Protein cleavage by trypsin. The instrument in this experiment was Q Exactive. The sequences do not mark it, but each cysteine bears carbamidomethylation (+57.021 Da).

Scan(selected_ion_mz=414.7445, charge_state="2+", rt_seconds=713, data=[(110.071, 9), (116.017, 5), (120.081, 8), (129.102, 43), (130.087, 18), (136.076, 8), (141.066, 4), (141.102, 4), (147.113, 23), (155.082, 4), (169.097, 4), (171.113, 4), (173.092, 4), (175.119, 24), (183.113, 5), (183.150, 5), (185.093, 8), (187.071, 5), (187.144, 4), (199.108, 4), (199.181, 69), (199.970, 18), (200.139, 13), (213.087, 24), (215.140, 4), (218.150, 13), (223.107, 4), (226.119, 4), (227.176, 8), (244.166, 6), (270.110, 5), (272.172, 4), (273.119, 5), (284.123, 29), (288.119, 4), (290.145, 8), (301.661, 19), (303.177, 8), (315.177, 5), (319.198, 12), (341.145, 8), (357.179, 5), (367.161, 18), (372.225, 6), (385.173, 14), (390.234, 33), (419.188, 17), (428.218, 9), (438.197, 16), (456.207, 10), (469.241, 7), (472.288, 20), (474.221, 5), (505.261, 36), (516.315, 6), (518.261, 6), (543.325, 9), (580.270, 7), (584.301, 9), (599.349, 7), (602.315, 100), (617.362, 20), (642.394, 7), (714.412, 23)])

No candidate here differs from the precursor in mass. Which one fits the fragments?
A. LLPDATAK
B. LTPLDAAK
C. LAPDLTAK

A - LLPDATAK. Series b and y, matched ions: 8 for A, 3 for B and 3 for C.

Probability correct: 99%
Explained peaks: y6 (602.32) | a2 (199.18) | y1-H2O (129.10) | y5 (505.26) | y4 (390.23) | int. PDA (284.12) | int. PD (213.09) | y1 (147.11) | y6++ (301.66) | y1-NH3 (130.09) | int. PDAT (385.17) | y2 (218.15) | y2-H2O (200.14) | y3 (319.20) | int. PDATA (456.21) | y6-H2O (584.30) | b2 (227.18) | int. PD-CO (185.09) | y4-H2O (372.23) | int. DAT-H2O (270.11) | int. AT (173.09) | int. DAT (288.12) | int. AT-H2O (155.08)
Likely interfering peptide: ADVAPLSR, 2+, precursor 414.73. Ions: y1 (175.12) | b2 (187.07) | b4 (357.18) | y4 (472.29) | y5 (543.33) | y6 (642.39)